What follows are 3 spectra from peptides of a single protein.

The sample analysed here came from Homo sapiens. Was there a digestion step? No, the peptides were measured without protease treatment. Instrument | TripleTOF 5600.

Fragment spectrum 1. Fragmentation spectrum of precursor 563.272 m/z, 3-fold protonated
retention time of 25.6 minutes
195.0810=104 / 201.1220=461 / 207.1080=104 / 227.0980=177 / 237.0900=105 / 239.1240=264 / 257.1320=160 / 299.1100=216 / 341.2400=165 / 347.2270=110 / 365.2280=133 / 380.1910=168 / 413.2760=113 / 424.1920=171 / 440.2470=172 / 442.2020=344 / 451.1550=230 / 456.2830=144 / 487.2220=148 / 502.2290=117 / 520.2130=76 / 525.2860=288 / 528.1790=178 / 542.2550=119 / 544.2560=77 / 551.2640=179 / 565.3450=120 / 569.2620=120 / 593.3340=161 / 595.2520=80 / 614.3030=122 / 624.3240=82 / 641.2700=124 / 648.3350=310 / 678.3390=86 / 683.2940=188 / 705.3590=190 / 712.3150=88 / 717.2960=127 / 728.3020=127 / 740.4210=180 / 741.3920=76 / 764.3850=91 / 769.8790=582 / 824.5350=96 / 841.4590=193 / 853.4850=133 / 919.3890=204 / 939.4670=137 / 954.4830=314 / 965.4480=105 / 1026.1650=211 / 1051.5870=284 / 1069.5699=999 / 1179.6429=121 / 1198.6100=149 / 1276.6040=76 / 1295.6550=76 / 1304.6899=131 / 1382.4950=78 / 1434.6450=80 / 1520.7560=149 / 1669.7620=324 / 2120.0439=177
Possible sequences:
* DLKVHFLTDPENEM, almost certain, 99%
Ion assignments: 456.28 is b4, 593.33 is b5 +H, 853.49 is b7 +FL, 1069.57 is b9 +TD, 1295.66 is b11 +PE, 648.34 is b11^2, 705.36 is b12^2 +N, 769.88 is b13^2 +E, 1520.76 is b13-H2O, 201.12 is a2, 565.35 is a5, 365.23 is internal KVH

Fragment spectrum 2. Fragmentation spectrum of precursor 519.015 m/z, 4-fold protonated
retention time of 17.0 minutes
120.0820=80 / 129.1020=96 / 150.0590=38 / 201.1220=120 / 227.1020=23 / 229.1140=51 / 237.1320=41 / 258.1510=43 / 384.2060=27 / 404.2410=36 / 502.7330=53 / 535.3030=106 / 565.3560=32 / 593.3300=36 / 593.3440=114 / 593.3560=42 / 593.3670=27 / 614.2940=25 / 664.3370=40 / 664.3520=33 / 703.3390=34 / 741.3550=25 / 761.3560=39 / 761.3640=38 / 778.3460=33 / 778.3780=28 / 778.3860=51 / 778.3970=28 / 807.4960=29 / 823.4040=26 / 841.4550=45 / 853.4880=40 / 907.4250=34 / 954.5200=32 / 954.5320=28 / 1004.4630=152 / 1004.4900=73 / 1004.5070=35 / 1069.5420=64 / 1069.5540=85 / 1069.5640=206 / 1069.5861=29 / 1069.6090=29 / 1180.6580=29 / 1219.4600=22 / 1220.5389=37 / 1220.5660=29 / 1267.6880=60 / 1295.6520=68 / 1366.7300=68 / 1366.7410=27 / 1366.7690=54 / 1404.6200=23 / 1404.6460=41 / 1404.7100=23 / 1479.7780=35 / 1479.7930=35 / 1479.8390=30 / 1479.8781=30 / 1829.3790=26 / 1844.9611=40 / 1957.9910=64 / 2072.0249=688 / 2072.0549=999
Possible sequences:
* DLKVHFLTDPENEMKEK, almost certain, 99%
Ion assignments: 404.24 is y3 +KEK, 535.30 is y4 +M, 664.34 is y5 +E, 778.38 is y6 +N, 907.43 is y7 +E, 1004.46 is y8 +P, 502.73 is y8^2, 1220.54 is y10 +TD, 1844.96 is y15, 1957.99 is y16 +L, 229.11 is b2 +DL, 593.34 is b5 +KVH, 853.49 is b7 +FL, 954.53 is b8 +T, 1069.56 is b9 +D, 1295.65 is b11 +PE, 129.10 is y1-H2O, 258.15 is y2-H2O, 761.36 is y6-NH3, 761.36 is b13-NH3^2, 201.12 is a2, 384.21 is internal VHF, 120.08 is immonium F

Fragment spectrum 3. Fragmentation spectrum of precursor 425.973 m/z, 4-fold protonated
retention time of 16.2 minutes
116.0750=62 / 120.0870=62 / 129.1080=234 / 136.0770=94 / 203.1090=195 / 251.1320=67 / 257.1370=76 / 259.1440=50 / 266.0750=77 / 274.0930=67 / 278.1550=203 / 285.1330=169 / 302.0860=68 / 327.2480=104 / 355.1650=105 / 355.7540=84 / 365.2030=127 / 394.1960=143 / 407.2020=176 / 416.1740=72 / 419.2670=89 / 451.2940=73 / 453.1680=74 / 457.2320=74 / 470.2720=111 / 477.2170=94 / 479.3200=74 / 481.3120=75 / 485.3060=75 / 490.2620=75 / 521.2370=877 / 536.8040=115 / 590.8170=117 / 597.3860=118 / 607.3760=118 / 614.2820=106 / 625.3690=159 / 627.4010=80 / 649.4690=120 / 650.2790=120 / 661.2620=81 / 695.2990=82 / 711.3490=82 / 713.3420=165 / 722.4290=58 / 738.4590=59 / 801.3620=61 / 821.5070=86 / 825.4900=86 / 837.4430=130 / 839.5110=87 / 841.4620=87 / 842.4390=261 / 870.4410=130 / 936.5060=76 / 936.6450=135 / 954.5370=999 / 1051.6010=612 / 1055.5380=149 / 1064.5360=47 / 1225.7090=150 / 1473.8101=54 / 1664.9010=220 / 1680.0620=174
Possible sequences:
* LKVHFLTDPENEMK, almost certain, 99%
Ion assignments: 278.16 is y2 +MK, 407.20 is y3 +E, 521.24 is y4 +N, 650.28 is y5 +E, 625.37 is b5, 738.46 is b6 +L, 839.51 is b7 +T, 954.54 is b8 +D, 1051.60 is b9 +P, 590.82 is b10^2 +E, 607.38 is b5-H2O, 821.51 is b7-H2O, 936.51 is b8-H2O, 597.39 is a5, 257.14 is internal HF-CO, 285.13 is internal HF

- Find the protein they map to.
  Tumor necrosis factor alpha-induced protein 3 (TNFAIP3, P21580).

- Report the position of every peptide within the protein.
  DLKVHFLTDPENEM (285-298), DLKVHFLTDPENEMKEK (285-301), LKVHFLTDPENEMK (286-299).

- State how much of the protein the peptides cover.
  Sequence coverage: 17/790 residues, 2%.